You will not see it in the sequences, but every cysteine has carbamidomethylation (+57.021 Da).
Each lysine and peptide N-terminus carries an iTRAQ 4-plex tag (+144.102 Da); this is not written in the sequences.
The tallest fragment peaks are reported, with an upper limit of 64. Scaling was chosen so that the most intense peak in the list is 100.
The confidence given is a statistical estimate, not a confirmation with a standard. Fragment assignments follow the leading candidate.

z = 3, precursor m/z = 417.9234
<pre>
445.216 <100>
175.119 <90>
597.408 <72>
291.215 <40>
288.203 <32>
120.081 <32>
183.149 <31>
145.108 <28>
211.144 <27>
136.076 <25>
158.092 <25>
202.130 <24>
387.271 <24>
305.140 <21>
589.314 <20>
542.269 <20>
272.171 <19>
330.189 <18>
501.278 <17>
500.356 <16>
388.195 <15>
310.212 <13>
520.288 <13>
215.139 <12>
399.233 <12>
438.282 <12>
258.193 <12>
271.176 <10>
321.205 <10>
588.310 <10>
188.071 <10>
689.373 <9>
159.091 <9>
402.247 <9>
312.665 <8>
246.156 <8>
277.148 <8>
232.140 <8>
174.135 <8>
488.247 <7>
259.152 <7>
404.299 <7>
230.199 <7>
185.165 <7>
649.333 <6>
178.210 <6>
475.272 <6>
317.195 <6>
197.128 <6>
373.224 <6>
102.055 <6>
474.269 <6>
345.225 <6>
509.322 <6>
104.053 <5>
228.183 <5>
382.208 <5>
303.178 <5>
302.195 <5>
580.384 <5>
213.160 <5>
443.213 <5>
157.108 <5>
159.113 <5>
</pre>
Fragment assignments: {"145.11": "tag ion", "157.11": "y1-H2O", "158.09": "y1-NH3", "174.14": "a1", "175.12": "y1", "183.15": "int. PI-CO", "185.17": "int. IV-CO", "202.13": "b1", "211.14": "int. PI", "213.16": "int. IV", "271.18": "y2-NH3", "288.20": "y2", "302.20": "a2", "310.21": "int. PIV", "330.19": "b2", "387.27": "y3", "445.22": "b3", "500.36": "y4", "542.27": "b4", "580.38": "y5-NH3", "597.41": "y5"}
Proposed peptide: GQDPIPIVLR [confident, 99%]
Modified residues: only the fixed ones
Elemental formula: C54[13C]3H98N15[15N]O15
Bond coverage: 9 of 9
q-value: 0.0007
Protein match: Rho GTPase-activating protein 1 (Arhgap1, Q5FWK3)
Position in protein: 255-264
Species: Mus musculus
Precursor neutral mass: 1250.748 Da

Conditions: Material from Mus musculus was analysed. The peptides result from digestion with trypsin. What were the spectra measured on? Q Exactive.